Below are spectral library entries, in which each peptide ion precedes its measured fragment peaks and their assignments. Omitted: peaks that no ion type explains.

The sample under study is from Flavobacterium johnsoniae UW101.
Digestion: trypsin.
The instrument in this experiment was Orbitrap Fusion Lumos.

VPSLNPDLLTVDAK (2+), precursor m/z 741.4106
- (129.1015,9) [y1-H2O]
- (130.0855,5) [y1-NH3]
- (147.1121,10) [y1]
- (157.0965,8) [internal PS-CO]
- (167.0808,10) [internal PS-H2O]
- (169.1329,16) [a2]
- (185.0914,23) [internal PS]
- (197.1278,16) [b2]
- (200.1387,4) [y2-H2O]
- (201.1226,6) [y2-NH3]
- (213.0864,5) [internal PD]
- (218.1492,31) [y2]
- (266.1492,11) [b3-H2O]
- (280.1648,19) [internal PSL-H2O]
- (284.1598,18) [b3]
- (298.1754,15) [internal PSL]
- (315.1657,6) [y3-H2O]
- (316.1493,5) [y3-NH3]
- (326.1703,13) [internal PDL]
- (333.1760,17) [y3]
- (369.2490,11) [a4]
- (379.2321,4) [b4-H2O]
- (397.2435,6) [b4]
- (412.2182,33) [internal PSLN]
- (432.2443,12) [y4]
- (439.2545,7) [internal PDLL]
- (440.2127,7) [internal LNPD]
- (483.2918,4) [a5]
- (486.2733,5) [y9 2+]
- (511.2864,12) [b5]
- (533.2919,19) [y5]
- (540.3007,5) [internal PDLLT]
- (639.3703,5) [internal PDLLTV]
- (646.3754,14) [y6]
- (691.8781,13) [y13 2+]
- (759.4582,15) [y7]
- (836.4489,5) [b8]
- (874.4857,8) [y8]
- (949.5292,4) [b9]
- (953.5250,8) [y9-H2O]
- (971.5370,100) [y9]
- (1032.5663,5) [b10-H2O]
- (1085.5797,33) [y10]
- (1181.6450,4) [y11-NH3]
- (1198.6624,13) [y11]
- (1285.6942,22) [y12]
- (1382.7479,4) [y13]
Confidence: 99%

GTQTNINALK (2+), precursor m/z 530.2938
- (129.1020,21) [y1-H2O]
- (130.0860,15) [y1-NH3]
- (131.0813,28) [a2]
- (141.0656,38) [b2-H2O]
- (147.1126,54) [y1]
- (158.0921,11) [internal NA-CO]
- (159.0762,21) [b2]
- (186.0873,37) [internal NA]
- (212.1030,10) [internal TQ-H2O]
- (216.0977,6) [internal TN]
- (230.1134,8) [internal TQ]
- (260.1969,15) [y2]
- (269.1247,18) [b3-H2O]
- (299.1715,13) [internal INA]
- (331.2341,19) [y3]
- (413.2154,9) [internal NINA]
- (428.2508,7) [y4-NH3]
- (442.2536,35) [y8-H2O 2+]
- (445.2770,48) [y4]
- (521.2871,9) [p-H2O 2+]
- (558.3607,28) [y5]
- (672.4034,47) [y6]
- (756.4259,6) [y7-NH3]
- (773.4504,100) [y7]
- (883.4977,8) [y8-H2O]
- (884.4835,38) [y8-NH3]
- (901.5078,28) [y8]
Confidence: 99%

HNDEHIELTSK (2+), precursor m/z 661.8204
- (129.1020,37) [y1-H2O]
- (147.1127,35) [y1]
- (234.1445,69) [y2]
- (252.1093,40) [b2]
- (335.1928,52) [y3]
- (438.1855,100) [b7 2+]
- (496.1781,39) [b4]
- (536.2449,68) [b9-H2O 2+]
- (577.3202,39) [y5]
- (633.2374,44) [b5]
- (746.3256,37) [b6]
- (875.3663,43) [b7]
- (1071.5258,44) [y9]
Confidence: 99%

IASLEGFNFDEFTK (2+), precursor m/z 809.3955
- (147.1128,6) [y1]
- (157.1334,28) [a2]
- (159.0764,7) [internal AS]
- (173.1284,35) [internal SL-CO]
- (185.1284,35) [b2]
- (201.1232,16) [internal SL]
- (243.1347,9) [internal LE]
- (248.1608,12) [y2]
- (254.1502,41) [b3-H2O]
- (272.1607,29) [b3]
- (367.2335,10) [b4-H2O]
- (395.2304,20) [y3]
- (401.2029,9) [internal ASLE]
- (506.2627,7) [y4-H2O]
- (524.2741,16) [y4]
- (639.2977,17) [y5]
- (786.3649,20) [y6]
- (883.3835,10) [y7-NH3]
- (900.4075,26) [y7]
- (1047.4767,16) [y8]
- (1104.5004,100) [y9]
- (1215.5281,22) [y10-H2O]
- (1233.5431,55) [y10]
- (1433.6554,15) [y12]
Confidence: 99%

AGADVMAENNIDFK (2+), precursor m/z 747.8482
- (129.0654,15) [b2]
- (129.1017,9) [y1-H2O]
- (130.0860,6) [y1-NH3]
- (147.1123,12) [y1]
- (187.1073,10) [internal DV-CO]
- (200.1026,22) [b3]
- (215.1024,5) [internal DV]
- (228.1344,5) [internal NI]
- (229.0926,6) [internal NN]
- (244.0926,20) [internal EN]
- (294.1808,28) [y2]
- (297.1193,6) [b4-H2O]
- (315.1298,60) [b4]
- (343.1609,14) [internal NID]
- (358.1363,4) [internal ENN]
- (386.2034,32) [a5]
- (396.1879,6) [b5-H2O]
- (409.2079,22) [y3]
- (414.1980,15) [b5]
- (429.1714,7) [internal AENN]
- (446.1699,8) [internal MAEN]
- (457.2028,5) [internal NNID]
- (522.2919,6) [y4]
- (545.2399,5) [b6]
- (636.3365,6) [y5]
- (750.3779,20) [y6]
- (861.4131,7) [y7-H2O]
- (879.4195,31) [y7]
- (950.4568,71) [y8]
- (1081.4973,100) [y9]
- (1180.5649,19) [y10]
- (1295.5941,8) [y11]
Confidence: 99%